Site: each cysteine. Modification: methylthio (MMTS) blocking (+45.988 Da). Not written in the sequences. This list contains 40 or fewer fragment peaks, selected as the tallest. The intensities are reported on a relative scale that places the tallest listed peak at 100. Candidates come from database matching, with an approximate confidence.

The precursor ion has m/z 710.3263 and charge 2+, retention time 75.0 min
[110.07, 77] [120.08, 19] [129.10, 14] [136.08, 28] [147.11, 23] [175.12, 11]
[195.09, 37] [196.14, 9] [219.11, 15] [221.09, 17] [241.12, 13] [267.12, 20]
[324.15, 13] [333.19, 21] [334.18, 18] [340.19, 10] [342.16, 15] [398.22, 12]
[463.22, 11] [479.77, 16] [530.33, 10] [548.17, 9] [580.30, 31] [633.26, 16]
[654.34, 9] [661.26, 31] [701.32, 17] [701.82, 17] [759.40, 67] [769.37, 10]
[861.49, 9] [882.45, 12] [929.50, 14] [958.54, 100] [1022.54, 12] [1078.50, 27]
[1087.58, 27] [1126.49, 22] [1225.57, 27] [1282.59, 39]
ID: HGFCGIPITDTGR [0.99]
Formula: C60H94N18O18S2 | Monoisotopic mass: 1418.6435 Da | Error: -3.8 ppm | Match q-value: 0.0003 | Protein match: Inosine-5'-monophosphate dehydrogenase 2 (Impdh2, E9PU28) | Protein positions: 137-149 | Residues whose order the peaks leave open: P7-D10, T11-G12
Fragment annotation:
[110.07, 77][imm. H] [120.08, 19][imm. F] [129.10, 14][unknown] [136.08, 28][unknown] [147.11, 23][unknown] [175.12, 11][y1]
[195.09, 37][b2] [196.14, 9][unknown] [219.11, 15][unknown] [221.09, 17][unknown] [241.12, 13][unknown] [267.12, 20][unknown]
[324.15, 13][b3-H2O] [333.19, 21][y3] [334.18, 18][unknown] [340.19, 10][unknown] [342.16, 15][b3] [398.22, 12][unknown]
[463.22, 11][unknown] [479.77, 16][unknown] [530.33, 10][unknown] [548.17, 9][b5] [580.30, 31][unknown] [633.26, 16][a6]
[654.34, 9][unknown] [661.26, 31][b6] [701.32, 17][parent-H2O^2] [701.82, 17][parent-H2O^2 M+1] [759.40, 67][y7] [769.37, 10][unknown]
[861.49, 9][unknown] [882.45, 12][unknown] [929.50, 14][y9] [958.54, 100][unknown] [1022.54, 12][unknown] [1078.50, 27][y10]
[1087.58, 27][unknown] [1126.49, 22][unknown] [1225.57, 27][y11] [1282.59, 39][y12]
Probable co-eluting peptide: YGIEPTMVVQGVK [z=2] - y1 147.11, b2 221.09, b3 334.18, b4 463.22, y5 530.33, y8 861.49, y9 958.54, y10 1087.58

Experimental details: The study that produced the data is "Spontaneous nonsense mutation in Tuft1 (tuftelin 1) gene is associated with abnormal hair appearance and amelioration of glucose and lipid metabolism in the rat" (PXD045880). Organism: Rattus norvegicus. The sample was digested using trypsin. Recorded with HCD fragmentation (instrument: Orbitrap Exploris 480).